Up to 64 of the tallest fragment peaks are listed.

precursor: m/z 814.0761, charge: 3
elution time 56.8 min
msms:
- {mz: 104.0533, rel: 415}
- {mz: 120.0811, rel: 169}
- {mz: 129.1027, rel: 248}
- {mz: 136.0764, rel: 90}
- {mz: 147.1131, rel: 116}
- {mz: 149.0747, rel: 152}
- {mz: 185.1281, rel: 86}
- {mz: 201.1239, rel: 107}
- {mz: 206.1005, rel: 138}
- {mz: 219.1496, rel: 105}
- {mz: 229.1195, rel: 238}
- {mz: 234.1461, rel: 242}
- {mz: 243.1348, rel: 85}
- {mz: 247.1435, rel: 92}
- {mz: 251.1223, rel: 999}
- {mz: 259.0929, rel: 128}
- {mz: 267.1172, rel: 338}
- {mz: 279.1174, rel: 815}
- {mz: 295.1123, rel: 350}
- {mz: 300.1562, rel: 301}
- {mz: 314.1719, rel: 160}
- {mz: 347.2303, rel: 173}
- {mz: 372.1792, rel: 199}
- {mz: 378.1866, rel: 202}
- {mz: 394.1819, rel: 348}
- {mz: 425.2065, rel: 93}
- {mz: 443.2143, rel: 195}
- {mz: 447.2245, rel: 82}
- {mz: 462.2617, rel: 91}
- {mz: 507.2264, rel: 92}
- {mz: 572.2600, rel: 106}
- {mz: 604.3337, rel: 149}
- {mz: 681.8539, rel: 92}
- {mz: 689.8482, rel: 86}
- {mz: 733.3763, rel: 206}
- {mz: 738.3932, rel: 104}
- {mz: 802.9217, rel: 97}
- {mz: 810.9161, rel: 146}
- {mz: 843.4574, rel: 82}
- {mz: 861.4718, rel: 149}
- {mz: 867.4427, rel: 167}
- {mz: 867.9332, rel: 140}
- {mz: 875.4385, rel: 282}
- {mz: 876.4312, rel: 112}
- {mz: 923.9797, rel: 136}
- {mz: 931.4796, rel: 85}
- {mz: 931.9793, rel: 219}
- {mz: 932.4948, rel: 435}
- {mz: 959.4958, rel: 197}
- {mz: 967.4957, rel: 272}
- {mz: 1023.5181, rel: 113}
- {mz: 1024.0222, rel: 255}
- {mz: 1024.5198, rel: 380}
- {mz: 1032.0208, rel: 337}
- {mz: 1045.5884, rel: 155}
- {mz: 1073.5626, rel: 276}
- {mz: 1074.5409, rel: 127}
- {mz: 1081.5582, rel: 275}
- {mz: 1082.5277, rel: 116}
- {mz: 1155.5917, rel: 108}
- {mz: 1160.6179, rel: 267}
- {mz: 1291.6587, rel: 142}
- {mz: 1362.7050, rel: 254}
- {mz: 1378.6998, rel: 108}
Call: M(ox)FVEALEEIAMDIAKEAADLSK, probability 80%; else MFVEALEEIAM(ox)DIAKEAADLSK, probability 20%
These differ only in where the modification sits.
From protein: Archaeal histone A (HMmA, Q6M085); Residues: 28-49; Taxon: Methanococcus maripaludis; Observed mass: 2439.206 Da
Fragment annotation (first sequence): 147.1131 is y1+; 234.1461 is y2+; 347.2303 is y3+; 462.2617 is y4+; 604.3337 is y6+; 733.3763 is y7+; 861.4718 is y8+; 932.4948 is y9+; 1045.5884 is y10+; 1160.6179 is y11+; 1291.6587 is y12+; 1362.7050 is y13+; 681.8539 is y13++; 738.3932 is y14++; 802.9217 is y15++; 867.4427 is y16++; 923.9797 is y17++; 959.4958 is y18++; 1024.0222 is y19++; 1073.5626 is y20++; 295.1123 is b2+; 394.1819 is b3+; 129.1027 is y1-H2O+; 843.4574 is y8-H2O+; 267.1172 is a2+; 185.1281 is int AL; 201.1239 is int LS; 219.1496 is int FV-CO; 229.1195 is int VE; 243.1348 is int LE; 247.1435 is int FV; 259.0929 is int EE; 300.1562 is int VEA; 314.1719 is int EAL; 372.1792 is int LEE; 443.2143 is int EALE; 447.2245 is int FVEA; 104.0533 is imm. M; 120.0811 is imm. F; 1024.5198 is y19++ 13C

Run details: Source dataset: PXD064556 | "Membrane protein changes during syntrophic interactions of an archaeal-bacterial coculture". The study covers Nitratidesulfovibrio vulgaris str. Hildenborough and Methanococcus maripaludis S2. Sample details: material: whole cells; medium: CCMA medium, anaerobic, 37 °C; time: stationary phase. Peptides were produced with trypsin as the protease. Instrument: Orbitrap Exploris 480, HCD.